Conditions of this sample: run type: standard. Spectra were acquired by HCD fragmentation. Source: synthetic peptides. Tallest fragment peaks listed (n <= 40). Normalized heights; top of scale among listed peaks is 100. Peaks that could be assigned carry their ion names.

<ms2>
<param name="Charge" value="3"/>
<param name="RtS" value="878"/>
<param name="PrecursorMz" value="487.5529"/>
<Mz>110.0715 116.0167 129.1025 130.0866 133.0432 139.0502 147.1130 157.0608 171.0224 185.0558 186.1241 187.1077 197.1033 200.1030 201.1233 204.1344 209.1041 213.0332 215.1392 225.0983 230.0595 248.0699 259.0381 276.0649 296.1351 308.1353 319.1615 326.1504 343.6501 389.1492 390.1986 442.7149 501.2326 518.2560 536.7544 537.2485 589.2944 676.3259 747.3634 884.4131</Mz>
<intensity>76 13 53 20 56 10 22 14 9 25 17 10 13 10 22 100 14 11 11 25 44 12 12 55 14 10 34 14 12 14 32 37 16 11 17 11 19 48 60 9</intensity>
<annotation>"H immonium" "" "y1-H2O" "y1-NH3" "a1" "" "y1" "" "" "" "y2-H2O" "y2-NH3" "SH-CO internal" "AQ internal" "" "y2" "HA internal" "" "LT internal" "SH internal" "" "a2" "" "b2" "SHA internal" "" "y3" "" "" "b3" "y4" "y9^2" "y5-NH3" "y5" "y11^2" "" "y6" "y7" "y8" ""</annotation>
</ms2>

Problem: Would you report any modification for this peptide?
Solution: Yes. On the peptide: carbamidomethylation on C1.

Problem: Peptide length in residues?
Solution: Residues: 14.

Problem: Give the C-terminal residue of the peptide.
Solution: Lysine (K).

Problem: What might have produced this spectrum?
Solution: C(cam)DLTSHASAQADGK (0.99)

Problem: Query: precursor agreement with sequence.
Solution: The m/z calculates to 487.5527, so the error is +0.5 ppm.